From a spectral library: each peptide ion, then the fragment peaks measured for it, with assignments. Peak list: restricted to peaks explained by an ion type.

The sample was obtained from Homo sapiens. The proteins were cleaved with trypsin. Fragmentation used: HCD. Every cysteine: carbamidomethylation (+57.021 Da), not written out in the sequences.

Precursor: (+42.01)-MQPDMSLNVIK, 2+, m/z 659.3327
101.072 777 Imm-Q
104.053 194 Imm-M
129.103 247 y1-H2O
130.087 168 y1-NH3
146.064 469 a1
147.114 351 y1
174.059 525 b1
185.093 45 internal PD-CO
200.140 164 internal LN-CO
213.087 194 internal PD
214.119 34 internal NV
228.135 428 internal LN
260.197 167 y2
302.118 221 b2
431.163 41 internal PDMS
473.308 52 y4
508.779 477 y9(2+)
563.803 278 y10-H2O(2+)
586.395 61 y5
673.430 280 y6
804.471 238 y7
919.501 269 y8
999.523 41 y9-NH3
1016.550 999 y9
ID confidence: secure, 99%